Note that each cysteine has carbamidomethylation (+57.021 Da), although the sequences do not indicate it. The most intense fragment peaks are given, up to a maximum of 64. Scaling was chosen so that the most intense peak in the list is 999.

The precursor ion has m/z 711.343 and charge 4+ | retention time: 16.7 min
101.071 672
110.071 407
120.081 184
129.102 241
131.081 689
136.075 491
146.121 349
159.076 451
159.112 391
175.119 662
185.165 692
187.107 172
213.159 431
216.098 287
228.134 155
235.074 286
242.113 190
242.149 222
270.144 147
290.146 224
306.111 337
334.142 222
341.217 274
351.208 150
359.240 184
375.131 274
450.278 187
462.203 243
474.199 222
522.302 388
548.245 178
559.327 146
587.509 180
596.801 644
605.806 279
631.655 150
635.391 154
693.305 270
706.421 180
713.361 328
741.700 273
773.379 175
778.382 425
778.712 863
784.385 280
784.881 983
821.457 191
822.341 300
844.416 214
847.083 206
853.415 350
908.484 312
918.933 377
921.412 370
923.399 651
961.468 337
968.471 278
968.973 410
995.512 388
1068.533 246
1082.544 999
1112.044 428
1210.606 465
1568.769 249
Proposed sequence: SAM[Oxidation]SVQSSLVMHPIYAYGSEEQRQK
ID confidence: 0.90
Alternatives: none
Chemical formula: C121H192N34O41S2 | Cleavages seen: 11 of 24 | Order not shown by the fragments: S1-A2, S4-V5, S8-L9, P13-Y17, G18-E21, Q22-K25
Ions assigned:
101.071 → imm. Q
110.071 → imm. H
129.102 → y1-H2O
131.081 → a2
136.075 → imm. Y
159.076 → b2
242.113 → b3-CH4SO
306.111 → b3
334.142 → internal M[Oxidation]SV
375.131 → b4-H2O
462.203 → internal M[Oxidation]SVQ
474.199 → b5-H2O
559.327 → y4
741.700 → y19+++
784.385 → y20+++
784.881 → y13++
844.416 → y14-H2O++
853.415 → y14++
918.933 → y15++
961.468 → y8
968.471 → y16++
968.973 → y16++ 13C
1068.533 → y18++
1112.044 → y19++
1568.769 → y13

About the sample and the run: Source species: Homo sapiens. Protein digestion was performed with trypsin. Peptides were fragmented with HCD.